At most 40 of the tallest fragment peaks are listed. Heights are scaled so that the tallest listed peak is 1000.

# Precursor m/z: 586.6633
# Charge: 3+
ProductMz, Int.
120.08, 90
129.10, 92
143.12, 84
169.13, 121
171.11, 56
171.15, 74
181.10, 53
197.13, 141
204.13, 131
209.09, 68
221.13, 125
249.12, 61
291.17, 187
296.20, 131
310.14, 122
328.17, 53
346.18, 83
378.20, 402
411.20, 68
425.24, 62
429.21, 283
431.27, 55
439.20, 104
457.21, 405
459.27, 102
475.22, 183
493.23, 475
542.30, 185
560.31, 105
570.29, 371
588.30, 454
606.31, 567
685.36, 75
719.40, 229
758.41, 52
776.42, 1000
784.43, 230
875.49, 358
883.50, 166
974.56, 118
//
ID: EPTFIPVVVGLLDSSGK (high)
Modifications: none
Molecular formula: C81H132N18O25
Calculated monoisotopic mass: 1756.9611 Da
Mass error: +4.0 ppm
Explained intensity: 87%
Bond coverage: 12 of 16
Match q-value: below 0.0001
Neutral mass: 1756.968 Da
Order not fixed by the main ion series: E1-F4, G16-K17
Explained peaks:
* 120.08 = imm. F
* 129.10 = y(1)-H2O
* 143.12 = int. GL-CO
* 169.13 = int. PV-CO
* 171.11 = int. GL
* 197.13 = int. PV
* 204.13 = y(2)
* 209.09 = b(2)-H2O
* 221.13 = int. TF-CO
* 249.12 = int. TF
* 291.17 = y(3)
* 296.20 = int. PVV
* 310.14 = b(3)-H2O
* 328.17 = int. PTF-H2O
* 346.18 = int. PTF
* 378.20 = y(4)
* 457.21 = b(4)-H2O
* 475.22 = b(4)
* 493.23 = y(5)
* 560.31 = a(5)
* 570.29 = b(5)-H2O
* 588.30 = b(5)
* 606.31 = y(6)
* 685.36 = b(6)
* 719.40 = y(7)
* 758.41 = y(8)-H2O
* 776.42 = y(8)
* 784.43 = b(7)
* 875.49 = y(9)
* 883.50 = b(8)
* 974.56 = y(10)

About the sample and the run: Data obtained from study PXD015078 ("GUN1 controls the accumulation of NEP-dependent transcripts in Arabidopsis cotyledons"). The sample material stems from Arabidopsis thaliana. Conditions of this sample: strain: Col-0; genotype: wild type; material: seedlings (cotyledons); treatment: none (no lincomycin); time: 6 days after sowing; extract: soluble protein fraction. Digestion enzyme: trypsin. The mass spectrometer used for acquisition was Q Exactive.